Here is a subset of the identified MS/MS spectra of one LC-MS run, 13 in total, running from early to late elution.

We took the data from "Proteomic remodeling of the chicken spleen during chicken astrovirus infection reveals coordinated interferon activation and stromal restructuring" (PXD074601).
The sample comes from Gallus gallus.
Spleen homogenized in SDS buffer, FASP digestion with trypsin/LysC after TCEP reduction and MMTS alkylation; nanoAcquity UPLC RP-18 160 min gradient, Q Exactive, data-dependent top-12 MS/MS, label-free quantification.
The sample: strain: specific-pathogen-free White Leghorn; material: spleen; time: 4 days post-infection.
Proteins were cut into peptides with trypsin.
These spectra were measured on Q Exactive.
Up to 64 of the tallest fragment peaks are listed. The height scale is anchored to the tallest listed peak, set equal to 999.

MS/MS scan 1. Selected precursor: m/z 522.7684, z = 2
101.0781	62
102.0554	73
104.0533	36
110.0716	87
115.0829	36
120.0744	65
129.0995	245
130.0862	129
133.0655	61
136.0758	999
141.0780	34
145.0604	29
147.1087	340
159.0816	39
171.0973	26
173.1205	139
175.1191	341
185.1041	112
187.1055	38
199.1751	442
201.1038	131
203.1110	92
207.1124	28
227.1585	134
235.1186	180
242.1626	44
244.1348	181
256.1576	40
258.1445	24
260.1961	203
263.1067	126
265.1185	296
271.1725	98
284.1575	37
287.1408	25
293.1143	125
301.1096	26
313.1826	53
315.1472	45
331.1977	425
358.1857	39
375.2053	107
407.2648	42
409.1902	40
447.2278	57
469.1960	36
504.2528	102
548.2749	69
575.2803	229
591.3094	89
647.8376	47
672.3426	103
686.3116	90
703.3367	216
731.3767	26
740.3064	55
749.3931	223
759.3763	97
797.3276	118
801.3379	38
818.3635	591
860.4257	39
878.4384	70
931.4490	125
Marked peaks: 175.1191 -> y1, 575.2803 -> y5, 703.3367 -> y6, 818.3635 -> y7, 931.4490 -> y8, 686.3116 -> y6-NH3, 801.3379 -> y7-NH3, 102.0554 -> Imm-E
Possible identities:
1. LLDQAEAER (0.99)

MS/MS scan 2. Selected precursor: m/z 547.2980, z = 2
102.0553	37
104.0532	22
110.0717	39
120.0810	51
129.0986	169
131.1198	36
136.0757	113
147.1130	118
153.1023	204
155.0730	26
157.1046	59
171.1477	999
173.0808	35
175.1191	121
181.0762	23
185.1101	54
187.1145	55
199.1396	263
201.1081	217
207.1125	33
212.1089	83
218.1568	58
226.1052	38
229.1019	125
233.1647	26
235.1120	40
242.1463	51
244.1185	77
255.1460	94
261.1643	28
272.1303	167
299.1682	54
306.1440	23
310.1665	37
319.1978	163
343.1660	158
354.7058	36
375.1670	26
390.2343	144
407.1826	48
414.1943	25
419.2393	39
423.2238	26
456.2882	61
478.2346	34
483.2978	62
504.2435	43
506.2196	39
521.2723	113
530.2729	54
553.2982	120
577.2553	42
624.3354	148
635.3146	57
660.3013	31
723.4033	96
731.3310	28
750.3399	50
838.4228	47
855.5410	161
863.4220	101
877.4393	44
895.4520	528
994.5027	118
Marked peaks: 147.1130 -> y1, 319.1978 -> y3, 390.2343 -> y4, 553.2982 -> y5, 624.3354 -> y6, 723.4033 -> y7, 838.4228 -> y8, 895.4520 -> y9, 877.4393 -> y9-H2O, 171.1477 -> a2, 306.1440 -> internal AYA, 136.0757 -> Imm-Y
Possible identities:
1. VVGDVAYATAK (0.99)

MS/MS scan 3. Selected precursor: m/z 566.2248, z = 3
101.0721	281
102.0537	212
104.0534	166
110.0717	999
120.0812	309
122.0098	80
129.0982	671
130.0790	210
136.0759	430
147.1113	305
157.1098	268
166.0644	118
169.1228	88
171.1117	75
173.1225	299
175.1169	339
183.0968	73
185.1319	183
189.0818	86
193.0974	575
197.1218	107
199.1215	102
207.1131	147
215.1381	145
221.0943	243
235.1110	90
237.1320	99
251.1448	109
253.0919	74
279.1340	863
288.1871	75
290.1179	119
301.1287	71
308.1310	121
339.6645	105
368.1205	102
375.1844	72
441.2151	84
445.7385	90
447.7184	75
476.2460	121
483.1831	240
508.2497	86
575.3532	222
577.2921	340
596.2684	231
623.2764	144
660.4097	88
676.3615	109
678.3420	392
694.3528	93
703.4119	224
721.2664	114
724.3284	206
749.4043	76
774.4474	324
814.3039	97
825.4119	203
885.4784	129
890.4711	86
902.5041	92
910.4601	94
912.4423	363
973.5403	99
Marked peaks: 147.1113 -> y1, 441.2151 -> y3, 814.3039 -> y6, 508.2497 -> b5, 623.2764 -> b6, 102.0537 -> Imm-E, 104.0534 -> Imm-M, 110.0717 -> Imm-H, 136.0759 -> Imm-Y
Possible identities:
1. GVVHDDMEC(+45.99)SHYMK (0.90)
Probably mixed in: GYSFTTTAER (2+), giving 175.1169 -> y1, 476.2460 -> y4, 577.2921 -> y5, 678.3420 -> y6, 825.4119 -> y7, 912.4423 -> y8

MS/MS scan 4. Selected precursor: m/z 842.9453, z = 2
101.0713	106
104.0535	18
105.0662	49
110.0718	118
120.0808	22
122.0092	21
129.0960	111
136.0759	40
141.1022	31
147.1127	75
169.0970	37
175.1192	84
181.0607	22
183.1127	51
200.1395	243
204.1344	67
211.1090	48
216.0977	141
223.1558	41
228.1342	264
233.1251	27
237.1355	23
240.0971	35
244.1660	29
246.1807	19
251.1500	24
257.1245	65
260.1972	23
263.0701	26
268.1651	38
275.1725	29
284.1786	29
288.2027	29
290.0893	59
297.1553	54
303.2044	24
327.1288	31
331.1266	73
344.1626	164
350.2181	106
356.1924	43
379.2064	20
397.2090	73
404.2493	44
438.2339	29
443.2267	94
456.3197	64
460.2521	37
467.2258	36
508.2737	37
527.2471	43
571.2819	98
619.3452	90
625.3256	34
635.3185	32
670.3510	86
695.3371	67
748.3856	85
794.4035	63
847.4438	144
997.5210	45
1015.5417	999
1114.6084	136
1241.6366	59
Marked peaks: 147.1127 -> y1, 204.1344 -> y2, 303.2044 -> y3, 404.2493 -> y4, 619.3452 -> y6, 748.3856 -> y7, 847.4438 -> y8, 1015.5417 -> y10, 508.2737 -> y10^2, 1114.6084 -> y11, 228.1342 -> b2, 443.2267 -> b4, 571.2819 -> b5, 670.3510 -> b6, 997.5210 -> y10-H2O, 211.1090 -> b2-NH3, 297.1553 -> b3-H2O, 200.1395 -> a2, 141.1022 -> internal PA-CO, 169.0970 -> internal PA, 216.0977 -> internal SQ, 257.1245 -> internal QQ, 268.1651 -> internal VPA, 356.1924 -> internal QQV, 397.2090 -> internal PAVE, 101.0713 -> Imm-Q
Possible identities:
1. NLSQQVPAVESQTVGK (0.99)

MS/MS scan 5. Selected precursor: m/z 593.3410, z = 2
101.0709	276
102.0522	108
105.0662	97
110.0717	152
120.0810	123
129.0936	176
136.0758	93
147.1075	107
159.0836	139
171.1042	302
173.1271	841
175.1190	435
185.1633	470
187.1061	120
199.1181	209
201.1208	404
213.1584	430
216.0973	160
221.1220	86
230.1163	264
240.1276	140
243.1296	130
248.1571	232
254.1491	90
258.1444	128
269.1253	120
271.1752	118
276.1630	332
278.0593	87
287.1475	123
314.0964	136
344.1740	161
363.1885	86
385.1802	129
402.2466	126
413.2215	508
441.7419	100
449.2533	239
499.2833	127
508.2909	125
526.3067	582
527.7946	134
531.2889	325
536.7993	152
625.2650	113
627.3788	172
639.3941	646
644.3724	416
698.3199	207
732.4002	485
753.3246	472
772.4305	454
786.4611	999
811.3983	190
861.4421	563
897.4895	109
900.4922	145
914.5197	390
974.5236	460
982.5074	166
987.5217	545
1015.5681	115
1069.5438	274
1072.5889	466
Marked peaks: 175.1190 -> y1, 276.1630 -> y2, 413.2215 -> y3, 526.3067 -> y4, 639.3941 -> y5, 786.4611 -> y6, 914.5197 -> y7, 1015.5681 -> y8, 508.2909 -> y8^2, 1072.5889 -> y9, 536.7993 -> y9^2, 897.4895 -> y7-NH3, 449.2533 -> y7-NH3^2, 499.2833 -> y8-H2O^2, 527.7946 -> y9-H2O^2, 254.1491 -> b3-H2O, 101.0709 -> Imm-Q, 110.0717 -> Imm-H, 120.0810 -> Imm-F
Possible identities:
1. IGTQFLLHTR (0.99)

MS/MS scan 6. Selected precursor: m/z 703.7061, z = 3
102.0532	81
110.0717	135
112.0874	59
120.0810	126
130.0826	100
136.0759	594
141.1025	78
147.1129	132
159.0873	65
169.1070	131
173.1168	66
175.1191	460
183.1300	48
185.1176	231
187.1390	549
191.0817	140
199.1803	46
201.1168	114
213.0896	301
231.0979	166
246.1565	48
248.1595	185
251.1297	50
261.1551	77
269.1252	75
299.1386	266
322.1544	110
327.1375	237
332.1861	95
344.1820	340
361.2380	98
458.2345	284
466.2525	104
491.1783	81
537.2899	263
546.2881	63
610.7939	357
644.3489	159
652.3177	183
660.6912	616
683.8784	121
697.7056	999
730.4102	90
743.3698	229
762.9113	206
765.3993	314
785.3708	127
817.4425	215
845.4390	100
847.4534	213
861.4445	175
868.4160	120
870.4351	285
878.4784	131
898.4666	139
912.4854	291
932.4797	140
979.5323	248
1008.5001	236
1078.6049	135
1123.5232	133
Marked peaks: 175.1191 -> y1, 246.1565 -> y2, 743.3698 -> y7, 762.9113 -> y15^2, 912.4854 -> y18^2, 660.6912 -> y19^3, 898.4666 -> b8, 683.8784 -> b13^2, 861.4445 -> b16^2, 932.4797 -> b18^2, 269.1252 -> b2-NH3, 102.0532 -> a1, 697.7056 -> parent-H2O^3, 112.0874 -> Imm-R-NH3
Possible identities:
1. EREAVEALLAAGRPEEAAAR (0.90)
Probably mixed in: LAPDYDALDVANK (2+), giving 147.1129 -> y1, 261.1551 -> y2, 546.2881 -> y5, 730.4102 -> y7, 845.4390 -> y8, 1008.5001 -> y9, 1123.5232 -> y10

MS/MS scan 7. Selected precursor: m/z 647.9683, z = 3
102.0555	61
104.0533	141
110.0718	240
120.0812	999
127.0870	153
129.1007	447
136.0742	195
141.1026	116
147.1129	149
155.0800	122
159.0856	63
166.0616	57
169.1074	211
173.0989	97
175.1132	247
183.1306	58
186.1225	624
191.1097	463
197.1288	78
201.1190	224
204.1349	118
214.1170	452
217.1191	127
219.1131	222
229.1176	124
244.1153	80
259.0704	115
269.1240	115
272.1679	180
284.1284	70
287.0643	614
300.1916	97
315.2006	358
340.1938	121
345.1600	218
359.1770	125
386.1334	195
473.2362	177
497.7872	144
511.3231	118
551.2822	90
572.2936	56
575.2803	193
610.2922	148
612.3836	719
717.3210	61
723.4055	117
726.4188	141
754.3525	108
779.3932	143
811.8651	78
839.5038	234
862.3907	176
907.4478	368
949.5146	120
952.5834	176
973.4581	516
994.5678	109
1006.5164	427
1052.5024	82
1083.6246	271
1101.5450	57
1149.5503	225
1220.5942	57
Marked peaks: 612.3836 -> y5, 973.4581 -> y8, 1101.5450 -> y9, 551.2822 -> y9^2, 754.3525 -> y13^2, 811.8651 -> y14^2, 862.3907 -> y15^2, 219.1131 -> b2, 717.3210 -> y12-NH3^2, 102.0555 -> Imm-E, 120.0812 -> Imm-F, 136.0742 -> Imm-Y
Possible identities:
1. FATDGEGYKPC(+45.99)DPQVIR (0.90)
Probably mixed in: NVMILTNPVPAK (2+), giving 147.1129 -> y1, 214.1170 -> b2, 315.2006 -> y3, 345.1600 -> b3, 511.3231 -> y5, 952.5834 -> y9, 1083.6246 -> y10

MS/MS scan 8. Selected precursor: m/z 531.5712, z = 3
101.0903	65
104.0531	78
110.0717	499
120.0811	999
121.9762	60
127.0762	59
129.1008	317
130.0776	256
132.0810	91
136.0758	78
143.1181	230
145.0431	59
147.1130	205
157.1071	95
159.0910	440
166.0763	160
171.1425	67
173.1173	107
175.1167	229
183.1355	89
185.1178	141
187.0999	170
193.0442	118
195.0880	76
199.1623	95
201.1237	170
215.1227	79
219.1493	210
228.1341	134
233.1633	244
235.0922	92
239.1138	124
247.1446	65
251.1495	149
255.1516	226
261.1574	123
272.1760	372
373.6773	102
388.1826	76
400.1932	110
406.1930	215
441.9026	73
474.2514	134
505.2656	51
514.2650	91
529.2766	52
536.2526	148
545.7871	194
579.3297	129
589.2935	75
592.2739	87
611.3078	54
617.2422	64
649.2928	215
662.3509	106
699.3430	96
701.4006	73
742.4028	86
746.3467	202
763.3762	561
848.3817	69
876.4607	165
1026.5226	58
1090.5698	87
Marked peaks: 147.1130 -> y1, 406.1930 -> y4, 592.2739 -> y5, 649.2928 -> y6, 746.3467 -> y7, 373.6773 -> y7^2, 617.2422 -> y11^2, 247.1446 -> b2, 129.1008 -> y1-H2O, 388.1826 -> y4-H2O, 195.0880 -> y4-NH3^2, 219.1493 -> a2, 110.0717 -> Imm-H, 120.0811 -> Imm-F, 159.0910 -> Imm-W
Possible identities:
1. FVIHC(+45.99)NSPGWGSDK (0.99)

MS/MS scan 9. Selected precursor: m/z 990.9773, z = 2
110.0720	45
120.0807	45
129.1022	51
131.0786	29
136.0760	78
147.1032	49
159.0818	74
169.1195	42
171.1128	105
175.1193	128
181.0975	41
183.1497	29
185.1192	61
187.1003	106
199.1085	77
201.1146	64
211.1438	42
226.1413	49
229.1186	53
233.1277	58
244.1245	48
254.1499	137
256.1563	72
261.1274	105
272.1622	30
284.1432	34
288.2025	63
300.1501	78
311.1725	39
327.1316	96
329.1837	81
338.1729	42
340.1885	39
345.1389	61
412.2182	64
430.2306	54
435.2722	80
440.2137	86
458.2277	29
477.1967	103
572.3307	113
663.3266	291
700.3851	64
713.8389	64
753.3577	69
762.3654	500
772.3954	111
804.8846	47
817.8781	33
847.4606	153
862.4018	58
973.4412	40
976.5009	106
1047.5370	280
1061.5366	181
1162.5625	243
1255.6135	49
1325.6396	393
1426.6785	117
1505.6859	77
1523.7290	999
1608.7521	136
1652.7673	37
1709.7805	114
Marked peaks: 175.1193 -> y1, 288.2025 -> y2, 435.2722 -> y3, 572.3307 -> y4, 700.3851 -> y5, 847.4606 -> y6, 976.5009 -> y7, 1047.5370 -> y8, 1162.5625 -> y9, 1325.6396 -> y10, 663.3266 -> y10^2, 1426.6785 -> y11, 713.8389 -> y11^2, 1523.7290 -> y12, 762.3654 -> y12^2, 1652.7673 -> y13, 1709.7805 -> y14, 272.1622 -> b3, 329.1837 -> b4, 458.2277 -> b5, 753.3577 -> y12-H2O^2, 817.8781 -> y13-H2O^2, 254.1499 -> b3-H2O, 311.1725 -> b4-H2O, 440.2137 -> b5-H2O, 430.2306 -> a5, 171.1128 -> internal IG, 181.0975 -> internal PT-H2O, 199.1085 -> internal PT, 477.1967 -> internal PTYD, 110.0720 -> Imm-H, 120.0807 -> Imm-F, 136.0760 -> Imm-Y
Possible identities:
1. GTIGEPTYDAEFQHFLR (0.99)

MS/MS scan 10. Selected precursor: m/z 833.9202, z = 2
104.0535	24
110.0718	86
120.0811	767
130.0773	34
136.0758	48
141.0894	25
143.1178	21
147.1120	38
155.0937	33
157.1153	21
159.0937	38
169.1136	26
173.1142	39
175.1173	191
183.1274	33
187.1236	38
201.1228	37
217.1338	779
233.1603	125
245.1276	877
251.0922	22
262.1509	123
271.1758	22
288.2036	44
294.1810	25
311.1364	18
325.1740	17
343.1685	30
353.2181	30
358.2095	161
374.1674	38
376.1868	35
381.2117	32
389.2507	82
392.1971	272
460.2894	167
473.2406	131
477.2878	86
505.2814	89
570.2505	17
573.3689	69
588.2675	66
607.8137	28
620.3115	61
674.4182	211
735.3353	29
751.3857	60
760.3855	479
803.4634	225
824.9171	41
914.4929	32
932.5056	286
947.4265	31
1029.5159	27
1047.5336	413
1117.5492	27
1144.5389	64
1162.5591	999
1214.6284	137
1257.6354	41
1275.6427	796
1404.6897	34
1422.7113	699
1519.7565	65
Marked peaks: 175.1173 -> y1, 288.2036 -> y2, 389.2507 -> y3, 460.2894 -> y4, 573.3689 -> y5, 674.4182 -> y6, 803.4634 -> y7, 932.5056 -> y8, 1047.5336 -> y9, 1162.5591 -> y10, 1275.6427 -> y11, 1422.7113 -> y12, 1519.7565 -> y13, 760.3855 -> y13^2, 245.1276 -> b2, 392.1971 -> b3, 505.2814 -> b4, 620.3115 -> b5, 735.3353 -> b6, 271.1758 -> y2-NH3, 914.4929 -> y8-H2O, 1029.5159 -> y9-H2O, 1144.5389 -> y10-H2O, 1257.6354 -> y11-H2O, 1404.6897 -> y12-H2O, 751.3857 -> y13-H2O^2, 217.1338 -> a2, 477.2878 -> a4, 824.9171 -> parent-H2O^2, 376.1868 -> internal FLD, 473.2406 -> internal PFLD, 588.2675 -> internal PFLDD, 120.0811 -> Imm-F
Possible identities:
1. FPFLDDEETIATLR (0.99)

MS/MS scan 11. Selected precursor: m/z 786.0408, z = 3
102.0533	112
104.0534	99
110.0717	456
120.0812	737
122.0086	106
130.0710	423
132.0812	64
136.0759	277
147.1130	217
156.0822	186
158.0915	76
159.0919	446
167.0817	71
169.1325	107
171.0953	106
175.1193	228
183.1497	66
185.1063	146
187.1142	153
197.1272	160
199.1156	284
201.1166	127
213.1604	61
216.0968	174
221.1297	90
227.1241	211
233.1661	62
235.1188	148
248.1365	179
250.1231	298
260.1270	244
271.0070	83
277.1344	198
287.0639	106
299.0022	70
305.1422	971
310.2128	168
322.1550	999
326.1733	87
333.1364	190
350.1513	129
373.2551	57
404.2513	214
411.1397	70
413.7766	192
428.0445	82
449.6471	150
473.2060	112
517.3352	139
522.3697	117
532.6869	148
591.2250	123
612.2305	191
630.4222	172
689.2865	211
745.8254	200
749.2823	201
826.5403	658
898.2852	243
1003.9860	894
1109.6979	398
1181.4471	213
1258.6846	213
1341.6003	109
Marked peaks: 147.1130 -> y1, 404.2513 -> y4, 517.3352 -> y5, 630.4222 -> y6, 826.5403 -> y8, 413.7766 -> y8^2, 1109.6979 -> y11, 1258.6846 -> y12, 1003.9860 -> y18^2, 350.1513 -> b2, 322.1550 -> a2, 310.2128 -> internal PVL, 326.1733 -> internal PEV, 522.3697 -> internal PVLLV, 612.2305 -> internal PEVC(+45.99)H, 749.2823 -> internal PEVC(+45.99)HH, 110.0717 -> Imm-H, 136.0759 -> Imm-Y, 159.0919 -> Imm-W
Possible identities:
1. WYPEVC(+45.99)HHC(+45.99)PSVPVLLVGTK (0.90)

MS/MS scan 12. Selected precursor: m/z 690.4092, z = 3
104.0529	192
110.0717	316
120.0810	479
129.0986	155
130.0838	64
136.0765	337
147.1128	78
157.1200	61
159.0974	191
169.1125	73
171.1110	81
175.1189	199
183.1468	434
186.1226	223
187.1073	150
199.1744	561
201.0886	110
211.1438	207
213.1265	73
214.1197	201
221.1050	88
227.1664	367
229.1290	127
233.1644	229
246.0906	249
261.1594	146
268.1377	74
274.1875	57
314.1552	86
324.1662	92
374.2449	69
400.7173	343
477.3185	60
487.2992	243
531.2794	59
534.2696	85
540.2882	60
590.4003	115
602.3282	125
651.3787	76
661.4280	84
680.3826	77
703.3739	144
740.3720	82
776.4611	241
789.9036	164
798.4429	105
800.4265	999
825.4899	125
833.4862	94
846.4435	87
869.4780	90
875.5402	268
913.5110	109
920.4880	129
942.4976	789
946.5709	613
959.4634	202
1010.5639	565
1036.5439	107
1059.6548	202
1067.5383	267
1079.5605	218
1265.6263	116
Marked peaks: 175.1189 -> y1, 487.2992 -> y5, 602.3282 -> y6, 703.3739 -> y7, 800.4265 -> y8, 400.7173 -> y8^2, 913.5110 -> y9, 1010.5639 -> y10, 477.3185 -> b4, 590.4003 -> b5, 776.4611 -> b7, 875.5402 -> b8, 946.5709 -> b9, 1059.6548 -> b10, 110.0717 -> Imm-H
Possible identities:
1. LLLHLADVALPLPTDAGAIR (0.99)

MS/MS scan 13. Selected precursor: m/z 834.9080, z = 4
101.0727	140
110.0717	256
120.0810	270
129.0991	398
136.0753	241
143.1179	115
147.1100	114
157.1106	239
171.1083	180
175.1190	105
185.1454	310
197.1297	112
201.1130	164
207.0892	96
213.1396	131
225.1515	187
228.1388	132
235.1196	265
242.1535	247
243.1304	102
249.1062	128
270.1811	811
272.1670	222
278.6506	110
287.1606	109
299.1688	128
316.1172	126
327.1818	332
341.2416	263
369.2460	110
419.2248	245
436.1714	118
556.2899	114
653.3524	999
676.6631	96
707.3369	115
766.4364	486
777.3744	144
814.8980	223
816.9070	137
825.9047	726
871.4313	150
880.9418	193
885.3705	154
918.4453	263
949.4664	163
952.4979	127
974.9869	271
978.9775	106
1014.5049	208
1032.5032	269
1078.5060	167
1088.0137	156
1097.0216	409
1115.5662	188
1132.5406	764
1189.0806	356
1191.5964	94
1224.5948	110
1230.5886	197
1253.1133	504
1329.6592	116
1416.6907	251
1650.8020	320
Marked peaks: 175.1190 -> y1, 278.6506 -> y4^2, 653.3524 -> y5, 327.1818 -> y5^2, 766.4364 -> y6, 952.4979 -> y8, 1115.5662 -> y9, 1230.5886 -> y10, 1329.6592 -> y11, 1416.6907 -> y12, 777.3744 -> y13^2, 1650.8020 -> y14, 825.9047 -> y14^2, 918.4453 -> y16^2, 974.9869 -> y17^2, 1032.5032 -> y18^2, 1097.0216 -> y19^2, 1132.5406 -> y20^2, 1189.0806 -> y21^2, 1224.5948 -> y22^2, 1253.1133 -> y23^2, 270.1811 -> b3, 369.2460 -> b4, 816.9070 -> y14-H2O^2, 1088.0137 -> y19-H2O^2, 235.1196 -> internal PH, 299.1688 -> internal LGQ, 110.0717 -> Imm-H, 120.0810 -> Imm-F, 136.0753 -> Imm-Y
Possible identities:
1. VGLVC(+45.99)GSGLGALAEDLGQPHSVDYADIPHFPR (0.99)